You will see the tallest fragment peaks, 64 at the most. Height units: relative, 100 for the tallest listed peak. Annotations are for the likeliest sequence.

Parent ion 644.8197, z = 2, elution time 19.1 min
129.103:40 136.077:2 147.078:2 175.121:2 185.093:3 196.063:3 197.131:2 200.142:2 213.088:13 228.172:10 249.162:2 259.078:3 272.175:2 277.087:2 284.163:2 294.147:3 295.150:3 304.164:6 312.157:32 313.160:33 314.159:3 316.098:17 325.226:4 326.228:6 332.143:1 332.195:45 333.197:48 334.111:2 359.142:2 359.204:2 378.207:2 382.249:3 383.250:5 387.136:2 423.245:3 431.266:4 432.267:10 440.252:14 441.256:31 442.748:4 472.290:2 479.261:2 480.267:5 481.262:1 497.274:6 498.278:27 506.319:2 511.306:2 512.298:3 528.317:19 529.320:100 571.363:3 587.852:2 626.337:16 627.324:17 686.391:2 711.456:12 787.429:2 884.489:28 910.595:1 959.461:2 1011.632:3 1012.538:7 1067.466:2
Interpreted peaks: 884.489 is y8, 316.098 is b3-H2O, 213.088 is b2-CH4SO, 1012.538 is y10, 442.748 is y8++, 571.363 is y5, 259.078 is b2-H2O, 472.290 is y4, 387.136 is b4-H2O, 175.121 is y1, 272.175 is y2, 334.111 is b3, 277.087 is b2, 787.429 is y7, 686.391 is y6, 359.204 is y3
Leading candidate: EM(+15.99)GAPTDVLSPR
Probability correct: 90%
Formula: C53H89N15O20S
Explained intensity: 14%
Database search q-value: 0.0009
Neutral mass: 1287.625 Da
Order taken from the database: E1-M2

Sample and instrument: Sample origin: Desulfofundulus sp. TPOSR. Recorded for this sample: strain: TPOSR (DSM 110707); genome: GCF_011393055.1; material: cells; treatment: methanol (20 mM) as electron donor; time: mid-exponential phase. Proteins were subjected to digestion with trypsin. Instrument: Orbitrap Exploris 480; fragmentation: HCD.